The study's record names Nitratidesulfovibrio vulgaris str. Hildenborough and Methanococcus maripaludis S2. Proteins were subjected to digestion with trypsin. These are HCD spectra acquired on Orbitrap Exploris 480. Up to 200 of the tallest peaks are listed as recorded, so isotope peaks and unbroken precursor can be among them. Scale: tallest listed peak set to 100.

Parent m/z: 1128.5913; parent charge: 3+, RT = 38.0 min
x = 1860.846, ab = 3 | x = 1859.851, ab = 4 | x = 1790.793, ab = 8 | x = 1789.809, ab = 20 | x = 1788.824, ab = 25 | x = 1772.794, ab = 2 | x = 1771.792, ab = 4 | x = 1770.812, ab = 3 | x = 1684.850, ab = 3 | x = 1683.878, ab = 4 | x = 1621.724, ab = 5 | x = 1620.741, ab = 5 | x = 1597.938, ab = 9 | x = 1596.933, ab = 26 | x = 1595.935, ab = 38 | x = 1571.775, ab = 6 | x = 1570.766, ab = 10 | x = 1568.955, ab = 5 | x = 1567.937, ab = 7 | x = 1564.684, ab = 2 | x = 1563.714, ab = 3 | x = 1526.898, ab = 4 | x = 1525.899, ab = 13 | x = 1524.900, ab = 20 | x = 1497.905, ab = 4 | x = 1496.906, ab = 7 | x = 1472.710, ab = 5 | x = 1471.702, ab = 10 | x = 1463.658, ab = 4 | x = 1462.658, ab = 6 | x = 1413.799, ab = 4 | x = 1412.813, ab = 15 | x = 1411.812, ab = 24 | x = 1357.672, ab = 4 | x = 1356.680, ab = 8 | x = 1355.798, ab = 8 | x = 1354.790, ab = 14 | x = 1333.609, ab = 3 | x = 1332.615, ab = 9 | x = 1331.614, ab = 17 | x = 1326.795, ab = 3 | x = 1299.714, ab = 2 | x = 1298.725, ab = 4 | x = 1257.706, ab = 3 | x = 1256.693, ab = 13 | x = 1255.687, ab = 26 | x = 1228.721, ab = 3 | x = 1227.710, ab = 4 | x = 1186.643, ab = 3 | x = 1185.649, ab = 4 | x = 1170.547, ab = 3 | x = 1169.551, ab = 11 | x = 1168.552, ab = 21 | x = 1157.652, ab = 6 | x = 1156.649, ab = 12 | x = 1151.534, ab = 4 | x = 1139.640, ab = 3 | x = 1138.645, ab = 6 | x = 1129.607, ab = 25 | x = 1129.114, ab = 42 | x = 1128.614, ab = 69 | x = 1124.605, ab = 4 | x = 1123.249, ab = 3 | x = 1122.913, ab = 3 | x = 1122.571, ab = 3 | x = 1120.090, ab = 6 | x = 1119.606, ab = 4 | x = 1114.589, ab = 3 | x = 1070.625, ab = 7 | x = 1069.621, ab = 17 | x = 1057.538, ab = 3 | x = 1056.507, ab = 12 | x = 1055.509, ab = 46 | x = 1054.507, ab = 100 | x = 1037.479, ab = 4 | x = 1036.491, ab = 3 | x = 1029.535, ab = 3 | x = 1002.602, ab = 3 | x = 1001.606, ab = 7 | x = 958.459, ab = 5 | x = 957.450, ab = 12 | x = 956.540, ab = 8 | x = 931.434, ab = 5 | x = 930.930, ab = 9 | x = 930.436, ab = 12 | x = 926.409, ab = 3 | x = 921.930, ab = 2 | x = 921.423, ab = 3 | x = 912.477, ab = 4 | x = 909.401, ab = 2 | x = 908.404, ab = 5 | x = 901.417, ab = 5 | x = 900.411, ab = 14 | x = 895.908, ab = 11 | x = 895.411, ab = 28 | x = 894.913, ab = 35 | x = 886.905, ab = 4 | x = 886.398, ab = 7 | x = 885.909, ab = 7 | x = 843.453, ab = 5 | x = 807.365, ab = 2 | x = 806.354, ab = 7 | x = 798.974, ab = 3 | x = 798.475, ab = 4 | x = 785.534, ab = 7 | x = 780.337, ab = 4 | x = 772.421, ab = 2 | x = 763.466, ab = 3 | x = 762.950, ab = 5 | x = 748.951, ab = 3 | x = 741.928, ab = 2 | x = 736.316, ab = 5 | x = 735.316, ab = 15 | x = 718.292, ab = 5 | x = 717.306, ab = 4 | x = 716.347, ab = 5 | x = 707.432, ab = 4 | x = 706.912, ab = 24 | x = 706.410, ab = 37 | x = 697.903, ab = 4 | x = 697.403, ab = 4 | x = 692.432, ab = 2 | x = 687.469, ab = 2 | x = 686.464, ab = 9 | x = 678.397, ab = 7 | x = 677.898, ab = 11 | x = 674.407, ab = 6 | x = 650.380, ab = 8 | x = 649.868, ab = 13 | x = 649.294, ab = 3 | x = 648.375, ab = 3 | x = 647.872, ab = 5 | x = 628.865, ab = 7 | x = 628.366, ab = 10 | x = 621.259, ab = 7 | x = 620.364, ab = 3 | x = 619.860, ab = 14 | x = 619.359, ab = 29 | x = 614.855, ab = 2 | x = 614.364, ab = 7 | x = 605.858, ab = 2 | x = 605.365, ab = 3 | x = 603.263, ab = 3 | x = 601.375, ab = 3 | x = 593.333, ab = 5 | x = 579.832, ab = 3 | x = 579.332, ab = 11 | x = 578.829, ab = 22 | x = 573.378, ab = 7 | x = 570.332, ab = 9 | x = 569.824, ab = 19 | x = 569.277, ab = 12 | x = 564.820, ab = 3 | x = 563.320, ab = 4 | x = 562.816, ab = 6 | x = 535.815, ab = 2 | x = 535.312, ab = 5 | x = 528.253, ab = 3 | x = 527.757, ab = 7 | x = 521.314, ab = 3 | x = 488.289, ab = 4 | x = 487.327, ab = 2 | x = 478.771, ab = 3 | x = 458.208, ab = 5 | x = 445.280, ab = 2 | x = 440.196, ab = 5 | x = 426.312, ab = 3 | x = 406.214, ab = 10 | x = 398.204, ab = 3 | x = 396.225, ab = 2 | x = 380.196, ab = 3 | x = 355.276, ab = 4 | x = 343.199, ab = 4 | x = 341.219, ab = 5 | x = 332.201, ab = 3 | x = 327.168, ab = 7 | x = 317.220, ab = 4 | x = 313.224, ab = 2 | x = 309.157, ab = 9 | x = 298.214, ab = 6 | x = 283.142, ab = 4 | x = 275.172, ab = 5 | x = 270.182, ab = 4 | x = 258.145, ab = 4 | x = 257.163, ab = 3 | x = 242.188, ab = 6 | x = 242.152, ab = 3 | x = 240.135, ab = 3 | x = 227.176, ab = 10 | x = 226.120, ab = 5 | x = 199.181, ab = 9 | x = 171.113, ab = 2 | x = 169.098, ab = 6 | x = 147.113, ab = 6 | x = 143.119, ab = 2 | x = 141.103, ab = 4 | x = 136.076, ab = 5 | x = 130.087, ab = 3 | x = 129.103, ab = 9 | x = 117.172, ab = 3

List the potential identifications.
LLAYGRPNAISVVGIAPAGTMYNPGPSFYMQK, confident

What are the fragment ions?
129.103 = y1-H2O | 130.087 = y1-NH3 | 136.076 = immonium Y | 141.103 = int AP-CO | 143.119 = int GI-CO | 147.113 = y1 | 169.098 = int AP | 171.113 = int GI | 199.181 = a2 | 226.120 = int PAG | 227.176 = b2 | 240.135 = int APA | 242.152 = int GIA | 257.163 = y2-H2O | 258.145 = y2-NH3 | 270.182 = int VGI | 275.172 = y2 | 283.142 = int PNA | 298.214 = b3 | 327.168 = int PAGT | 341.219 = int VGIA | 343.199 = int SVVG | 396.225 = int PNAI | 406.214 = y3 | 458.208 = int PAGTM | 478.771 = b9++ | 527.757 = y9++ | 535.312 = b10++ | 535.815 = b10++ iso1 | 569.277 = y4 | 569.824 = b11-H2O++ | 570.332 = b11-H2O++ iso1 | 578.829 = b11++ | 579.332 = b11++ iso1 | 579.832 = b11++ iso2 | 619.359 = b12-H2O++ | 619.860 = b12-H2O++ iso1 | 620.364 = b12-H2O++ iso2 | 628.366 = b12++ | 628.865 = b12++ iso1 | 674.407 = b6 | 677.898 = b13++ | 678.397 = b13++ iso1 | 697.403 = b14-H2O++ | 697.903 = b14-H2O++ iso1 | 706.410 = b14++ | 706.912 = b14++ iso1 | 716.347 = y5 | 762.950 = b15++ | 798.475 = b16++ | 798.974 = b16++ iso1 | 885.909 = y16-H2O++ | 886.398 = y16-NH3++ | 886.905 = y16-NH3++ iso1 | 894.913 = y16++ | 895.411 = y16++ iso1 | 895.908 = y16++ iso2 | 921.423 = y17-H2O++ | 921.930 = y17-H2O++ iso1 | 930.436 = y17++ | 930.930 = y17++ iso1 | 931.434 = y17++ iso2 | 956.540 = b9 | 957.450 = y8 | 958.459 = y8 iso1 | 1036.491 = y9-H2O | 1037.479 = y9-NH3 | 1054.507 = y9 | 1055.509 = y9 iso1 | 1056.507 = y9 iso2 | 1069.621 = b10 | 1070.625 = b10 iso1 | 1122.571 = precursor-H2O+++ | 1122.913 = precursor-H2O+++ iso1 | 1123.249 = precursor-H2O+++ iso2 | 1138.645 = b11-H2O | 1139.640 = b11-H2O iso1 | 1151.534 = y10-NH3 | 1156.649 = b11 | 1157.652 = b11 iso1 | 1168.552 = y10 | 1169.551 = y10 iso1 | 1170.547 = y10 iso2 | 1326.795 = a13 | 1331.614 = y11 | 1332.615 = y11 iso1 | 1333.609 = y11 iso2 | 1354.790 = b13 | 1355.798 = b13 iso1 | 1411.812 = b14 | 1412.813 = b14 iso1 | 1462.658 = y12 | 1463.658 = y12 iso1 | 1496.906 = a15 | 1497.905 = a15 iso1 | 1524.900 = b15 | 1525.899 = b15 iso1 | 1526.898 = b15 iso2 | 1563.714 = y13 | 1567.937 = a16 | 1570.766 = y30-NH3++ | 1595.935 = b16 | 1596.933 = b16 iso1 | 1597.938 = b16 iso2 | 1620.741 = y14 | 1770.812 = y16-H2O | 1771.792 = y16-NH3 | 1772.794 = y16-NH3 iso1 | 1788.824 = y16 | 1859.851 = y17 | 1860.846 = y17 iso1

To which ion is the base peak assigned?
m/z 1054.507 is identified as y9, representing the last 9 residues (PGPSFYMQK), charge 1+.

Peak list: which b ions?
b2, b3, b6, b9, b10, b11, b12, b13, b14, b15 and b16.

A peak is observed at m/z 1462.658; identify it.
Peak at m/z 1462.658, assigned y12: the last 12 residues (MYNPGPSFYMQK), charge 1+.